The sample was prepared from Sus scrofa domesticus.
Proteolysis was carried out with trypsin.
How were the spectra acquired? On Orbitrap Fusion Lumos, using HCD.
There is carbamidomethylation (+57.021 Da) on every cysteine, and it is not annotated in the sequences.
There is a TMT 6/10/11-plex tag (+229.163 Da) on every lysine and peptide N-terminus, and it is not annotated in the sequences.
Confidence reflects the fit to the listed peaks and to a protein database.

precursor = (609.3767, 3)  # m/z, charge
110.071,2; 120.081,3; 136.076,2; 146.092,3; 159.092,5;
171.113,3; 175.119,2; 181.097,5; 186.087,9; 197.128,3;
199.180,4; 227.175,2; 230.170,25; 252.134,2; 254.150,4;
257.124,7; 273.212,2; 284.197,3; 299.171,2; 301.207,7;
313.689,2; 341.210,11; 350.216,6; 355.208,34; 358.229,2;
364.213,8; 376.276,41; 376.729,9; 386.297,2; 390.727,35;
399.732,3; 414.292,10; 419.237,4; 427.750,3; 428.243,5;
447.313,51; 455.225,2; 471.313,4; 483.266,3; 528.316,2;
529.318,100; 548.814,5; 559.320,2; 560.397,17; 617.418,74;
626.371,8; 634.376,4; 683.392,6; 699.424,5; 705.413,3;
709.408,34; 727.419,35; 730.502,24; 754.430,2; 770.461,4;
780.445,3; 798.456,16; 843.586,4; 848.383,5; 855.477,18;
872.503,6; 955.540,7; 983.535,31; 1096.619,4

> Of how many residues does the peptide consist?
A total of 14 residues.

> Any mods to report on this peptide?
No modifications to list.

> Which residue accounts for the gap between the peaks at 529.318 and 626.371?
Observed 97.053, residue mass 97.053, matched to proline (P).

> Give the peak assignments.
- 376.276: y1
- 447.313: y2
- 560.397: y3
- 617.418: y4
- 730.502: y5
- 843.586: y6
- 301.207: b1
- 414.292: b2
- 529.318: b3
- 626.371: b4
- 727.419: b5
- 798.456: b6
- 855.477: b7
- 983.535: b8
- 1096.619: b9
- 709.408: b5-H2O
- 780.445: b6-H2O
- 273.212: a1
- 386.297: a2
- 699.424: a5
- 770.461: a6
- 955.540: a8
- 171.113: int(LG)
- 186.087: int(GQ)
- 199.180: int(LL-CO)
- 227.175: int(LL)
- 257.124: int(AGQ)
- 284.197: int(LLG)
- 299.171: int(GQL)
- 455.225: int(PTAGQ)
- 230.170: tag ion

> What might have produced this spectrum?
{"ALDPTAGQLLGLAK": "firm"}

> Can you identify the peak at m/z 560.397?
It is y3 at m/z 560.397: the last 3 residues (LAK), charge 1+.

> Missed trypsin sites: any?
No.

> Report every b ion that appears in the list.
b1, b2, b3, b4, b5, b6, b7, b8 and b9.

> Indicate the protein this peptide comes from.
Nucleoporin 210 (NUP210, F1SPG4), residues 1316 to 1329; the same sequence is also encoded elsewhere (other genes: 19).